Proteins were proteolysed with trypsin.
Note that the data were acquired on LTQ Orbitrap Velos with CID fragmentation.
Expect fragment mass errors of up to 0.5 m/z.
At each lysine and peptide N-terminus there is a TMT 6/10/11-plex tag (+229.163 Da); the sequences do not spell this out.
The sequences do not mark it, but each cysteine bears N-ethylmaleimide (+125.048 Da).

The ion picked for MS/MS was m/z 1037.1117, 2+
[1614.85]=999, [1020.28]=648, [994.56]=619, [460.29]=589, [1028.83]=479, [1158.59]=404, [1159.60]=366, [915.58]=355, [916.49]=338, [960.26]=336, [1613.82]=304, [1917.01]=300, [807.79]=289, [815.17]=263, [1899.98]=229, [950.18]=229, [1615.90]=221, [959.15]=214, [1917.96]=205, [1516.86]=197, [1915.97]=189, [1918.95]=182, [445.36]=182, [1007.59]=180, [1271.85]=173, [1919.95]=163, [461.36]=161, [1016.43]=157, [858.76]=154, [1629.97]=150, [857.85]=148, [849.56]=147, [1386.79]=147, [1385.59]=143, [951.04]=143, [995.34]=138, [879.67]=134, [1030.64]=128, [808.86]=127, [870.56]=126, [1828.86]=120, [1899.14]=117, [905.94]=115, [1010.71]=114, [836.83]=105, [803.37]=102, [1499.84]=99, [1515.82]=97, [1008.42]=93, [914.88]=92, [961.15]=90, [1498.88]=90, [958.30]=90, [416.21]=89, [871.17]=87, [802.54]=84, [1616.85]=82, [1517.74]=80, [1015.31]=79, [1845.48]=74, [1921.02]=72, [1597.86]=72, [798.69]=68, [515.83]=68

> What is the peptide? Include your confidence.
SQIKNEINIDTLAR - near certain

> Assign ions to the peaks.
445.36: b(2)
460.29: y(4)
461.36: y(4) iso1
798.69: b(10)-18(2+)
802.54: y(7)
815.17: y(12)(2+)
915.58: y(8) or b(4)
950.18: b(13)(2+)
1158.59: y(10) or b(6)
1271.85: b(7)
1385.59: b(8)
1498.88: b(9)
1499.84: b(9) iso1
1515.82: y(11)
1613.82: b(10)
1899.14: b(13)